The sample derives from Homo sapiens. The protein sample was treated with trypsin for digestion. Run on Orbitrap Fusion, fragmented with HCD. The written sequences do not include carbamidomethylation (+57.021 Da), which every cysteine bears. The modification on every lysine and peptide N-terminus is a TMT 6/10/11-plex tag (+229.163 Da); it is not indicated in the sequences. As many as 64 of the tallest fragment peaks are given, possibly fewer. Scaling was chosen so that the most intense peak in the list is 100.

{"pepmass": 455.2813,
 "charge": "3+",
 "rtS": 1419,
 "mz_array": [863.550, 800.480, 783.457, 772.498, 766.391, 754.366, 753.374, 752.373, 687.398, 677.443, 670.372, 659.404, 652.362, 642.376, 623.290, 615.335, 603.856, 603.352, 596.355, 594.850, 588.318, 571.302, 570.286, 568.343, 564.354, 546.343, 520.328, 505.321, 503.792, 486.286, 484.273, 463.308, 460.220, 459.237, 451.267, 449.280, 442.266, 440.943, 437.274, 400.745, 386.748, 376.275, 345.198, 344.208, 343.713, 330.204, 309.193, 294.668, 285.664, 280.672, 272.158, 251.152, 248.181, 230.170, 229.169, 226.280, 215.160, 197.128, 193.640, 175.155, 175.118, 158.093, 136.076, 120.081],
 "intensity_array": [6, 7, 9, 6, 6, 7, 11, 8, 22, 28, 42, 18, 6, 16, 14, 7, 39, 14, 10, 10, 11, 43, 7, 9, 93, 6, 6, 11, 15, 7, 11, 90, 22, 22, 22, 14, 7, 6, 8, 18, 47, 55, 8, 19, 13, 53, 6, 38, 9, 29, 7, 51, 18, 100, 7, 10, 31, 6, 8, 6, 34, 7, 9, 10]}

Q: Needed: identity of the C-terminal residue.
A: Residue: lysine (K).

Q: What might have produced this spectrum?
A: RDSVLTSK
Estimated confidence: secure

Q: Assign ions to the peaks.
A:
* 376.28 = y1 +K
* 463.31 = y2 +S
* 564.35 = y3 +T
* 677.44 = y4 +L
* 863.55 = y6 +SV
* 193.64 = b1^2+ +R
* 251.15 = b2^2+ +D
* 294.67 = b3^2+ +S
* 687.40 = b4 +V
* 344.21 = b4^2+
* 800.48 = b5 +L
* 400.75 = b5^2+
* 451.27 = b6^2+ +T
* 546.34 = y3-H2O
* 484.27 = b2-NH3
* 571.30 = b3-NH3
* 285.66 = b3-H2O^2+
* 670.37 = b4-NH3
* 783.46 = b5-NH3
* 442.27 = b6-H2O^2+
* 659.40 = a4
* 449.28 = precursor-H2O^3+
* 230.17 = cleaved tag

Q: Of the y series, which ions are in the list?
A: y1, y2, y3, y4 and y6.